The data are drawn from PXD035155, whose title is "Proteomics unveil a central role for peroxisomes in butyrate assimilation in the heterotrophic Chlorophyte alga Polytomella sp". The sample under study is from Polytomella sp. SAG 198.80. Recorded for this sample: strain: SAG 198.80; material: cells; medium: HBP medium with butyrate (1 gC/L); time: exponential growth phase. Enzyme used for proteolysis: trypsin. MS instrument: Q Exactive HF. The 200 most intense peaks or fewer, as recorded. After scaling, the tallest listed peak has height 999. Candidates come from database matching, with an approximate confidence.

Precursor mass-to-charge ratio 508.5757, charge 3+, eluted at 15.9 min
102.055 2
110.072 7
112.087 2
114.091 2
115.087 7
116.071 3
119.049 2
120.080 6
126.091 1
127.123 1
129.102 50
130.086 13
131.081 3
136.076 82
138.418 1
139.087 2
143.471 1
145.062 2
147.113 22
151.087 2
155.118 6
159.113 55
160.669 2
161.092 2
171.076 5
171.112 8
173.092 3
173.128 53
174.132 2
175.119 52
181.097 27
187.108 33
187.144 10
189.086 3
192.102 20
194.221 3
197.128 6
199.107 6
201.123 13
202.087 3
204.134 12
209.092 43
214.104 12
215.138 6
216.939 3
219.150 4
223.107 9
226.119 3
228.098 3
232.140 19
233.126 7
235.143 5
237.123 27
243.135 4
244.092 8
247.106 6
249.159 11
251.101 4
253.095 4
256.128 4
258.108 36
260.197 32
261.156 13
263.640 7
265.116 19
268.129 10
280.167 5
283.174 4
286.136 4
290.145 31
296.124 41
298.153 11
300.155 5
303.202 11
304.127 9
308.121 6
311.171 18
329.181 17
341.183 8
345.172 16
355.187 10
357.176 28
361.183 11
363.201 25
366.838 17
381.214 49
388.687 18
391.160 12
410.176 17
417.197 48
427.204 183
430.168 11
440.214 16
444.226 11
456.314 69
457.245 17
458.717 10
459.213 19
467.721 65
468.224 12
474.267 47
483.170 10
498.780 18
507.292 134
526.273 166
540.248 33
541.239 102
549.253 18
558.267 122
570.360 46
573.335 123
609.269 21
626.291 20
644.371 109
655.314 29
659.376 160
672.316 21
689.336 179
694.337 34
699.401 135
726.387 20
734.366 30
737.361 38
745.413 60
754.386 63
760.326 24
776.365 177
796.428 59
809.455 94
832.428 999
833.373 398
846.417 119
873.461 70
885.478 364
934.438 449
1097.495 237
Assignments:
| m/z | ion |
|---|---|
| 102.055 | a1 |
| 110.072 | immonium H |
| 112.087 | immonium R-NH3 |
| 136.076 | immonium Y |
| 175.119 | y1 |
| 199.107 | a2 |
| 209.092 | b2-H2O |
| 214.104 | y3²⁺ |
| 263.640 | y4²⁺ |
| 286.136 | a3 |
| 290.145 | y2 |
| 296.124 | b3-H2O |
| 308.121 | GSY internal |
| 345.172 | y5²⁺ |
| 388.687 | y6²⁺ |
| 410.176 | y3-NH3 |
| 417.197 | y7²⁺ |
| 427.204 | y3 |
| 458.717 | y8-H2O²⁺ |
| 459.213 | y8-NH3²⁺ |
| 467.721 | y8²⁺ |
| 468.224 | y8²⁺ M+1 |
| 526.273 | y4 |
| 540.248 | y9-H2O²⁺ |
| 549.253 | y9²⁺ |
| 689.336 | y5 |
| 776.365 | y6 |
| 934.438 | y8 |
Top candidate: EPSLYTGSYVHDR
Estimated confidence: confident, 99%
Lower-ranked matches: none in contention
PTMs: none
Calculated mass: 1522.7052 Da
Precursor error: +0.0 ppm
Matched intensity: 27%
Bond coverage: 9 of 12
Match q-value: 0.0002
Source protein: mitochondrial processing peptidase (PPAR00522_LOCUS13793, A0A7S0V6E6)
Stretches of unproven order: E1-L4